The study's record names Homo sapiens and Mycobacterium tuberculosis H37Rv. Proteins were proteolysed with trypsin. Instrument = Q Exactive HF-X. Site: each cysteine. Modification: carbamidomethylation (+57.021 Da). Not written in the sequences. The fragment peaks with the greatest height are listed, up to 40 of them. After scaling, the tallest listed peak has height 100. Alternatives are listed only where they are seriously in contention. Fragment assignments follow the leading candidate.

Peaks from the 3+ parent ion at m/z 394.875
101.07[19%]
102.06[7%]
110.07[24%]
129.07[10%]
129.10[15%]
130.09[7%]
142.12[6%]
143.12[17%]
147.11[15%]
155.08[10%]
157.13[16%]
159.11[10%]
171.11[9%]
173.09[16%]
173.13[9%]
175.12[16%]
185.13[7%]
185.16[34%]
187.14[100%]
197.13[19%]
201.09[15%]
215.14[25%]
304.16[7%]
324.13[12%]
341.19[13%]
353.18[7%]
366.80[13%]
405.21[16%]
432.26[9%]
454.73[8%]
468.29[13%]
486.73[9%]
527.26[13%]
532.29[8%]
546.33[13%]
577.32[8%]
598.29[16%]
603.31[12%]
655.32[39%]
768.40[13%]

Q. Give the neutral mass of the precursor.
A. Neutral mass: 1181.603 Da; formula: (m/z − 1.00728) × 3.

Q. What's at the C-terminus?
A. Lysine, K.

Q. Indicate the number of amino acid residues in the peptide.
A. 12 residues long.

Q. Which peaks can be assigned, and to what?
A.
  147.11 y1
  341.19 y3
  527.26 y5
  598.29 y6
  655.32 y7
  768.40 y8
  215.14 b2
  129.10 y1-H2O
  130.09 y1-NH3
  197.13 b2-H2O
  187.14 a2
  101.07 int(GA-CO)
  129.07 int(GA)
  143.12 int(LG-CO)
  157.13 int(AL-CO)
  171.11 int(LG)
  173.09 int(EA-CO)
  185.13 int(AL)
  201.09 int(EA)
  324.13 int(GEH)
  102.06 imm(E)
  110.07 imm(H)

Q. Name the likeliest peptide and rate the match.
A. TIEALGAGEHGK (0.99)

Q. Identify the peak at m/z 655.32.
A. m/z 655.32 represents y7, namely the last 7 residues (GAGEHGK), charge 1+.